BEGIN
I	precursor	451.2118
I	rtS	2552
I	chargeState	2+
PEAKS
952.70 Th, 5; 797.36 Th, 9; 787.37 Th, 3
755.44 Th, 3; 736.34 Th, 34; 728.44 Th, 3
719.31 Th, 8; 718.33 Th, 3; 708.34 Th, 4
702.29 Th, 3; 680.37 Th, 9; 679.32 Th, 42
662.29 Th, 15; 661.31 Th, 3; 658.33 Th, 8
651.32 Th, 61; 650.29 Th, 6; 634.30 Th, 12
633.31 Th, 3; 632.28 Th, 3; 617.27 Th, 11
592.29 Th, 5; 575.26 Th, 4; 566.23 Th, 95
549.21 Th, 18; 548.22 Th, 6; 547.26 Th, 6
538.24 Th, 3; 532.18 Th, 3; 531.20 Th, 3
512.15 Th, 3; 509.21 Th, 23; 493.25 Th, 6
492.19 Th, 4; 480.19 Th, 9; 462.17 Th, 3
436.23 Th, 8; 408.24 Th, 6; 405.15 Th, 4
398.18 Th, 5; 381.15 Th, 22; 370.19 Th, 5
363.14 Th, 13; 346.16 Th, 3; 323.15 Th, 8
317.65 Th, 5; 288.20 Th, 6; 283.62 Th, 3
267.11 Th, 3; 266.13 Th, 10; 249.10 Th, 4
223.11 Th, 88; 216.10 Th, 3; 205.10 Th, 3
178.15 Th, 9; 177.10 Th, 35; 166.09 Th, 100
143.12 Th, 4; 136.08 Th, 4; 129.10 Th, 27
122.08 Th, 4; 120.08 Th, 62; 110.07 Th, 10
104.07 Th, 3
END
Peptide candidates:
  NEHQGIGF (confidence 99%)
PTMs: none | Molecular formula: C39H56N12O13 | Error: +0.1 ppm | Intensity explained: 74% | Bond coverage: 7 of 7 | Protein: Regulator of nonsense transcripts 1 (UPF1, Q92900) | Position in protein: 856-863 | Protein's organism: Homo sapiens | Order taken from the database: none
Peak assignments:
166.09,y1+
566.23,b5+
223.11,y2+
120.08,immonium F
651.32,a6+
679.32,b6+
736.34,b7+
509.21,b4+
381.15,b3+
549.21,b5-NH3+
662.29,b6-NH3+
363.14,b3-H2O+
110.07,immonium H
266.13,int. HQ
719.31,b7-NH3+
658.33,y6+
436.23,int. HQGI
323.15,int. HQG
548.22,b5-H2O+
708.34,a7+
249.10,int. EH-H2O
492.19,b4-NH3+
216.10,a2+
205.10,y2-H2O+
661.31,b6-H2O+
538.24,a5+
267.11,int. EH
718.33,b7-H2O+
283.62,b5++
787.37,y7+

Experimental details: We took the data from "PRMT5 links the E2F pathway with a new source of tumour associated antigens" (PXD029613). The analysed material came from Homo sapiens. HLA class I complexes immunoprecipitated with W6/32 antibody, eluted with acetic acid, peptides separated on ProSwift RP-1S into two pooled fractions (even/odd), label-free, Orbitrap Fusion Lumos. Sample details: strain: HCT116; material: colon cancer cells. Enzyme field: none; sample not digested. Data were collected on Orbitrap Fusion Lumos.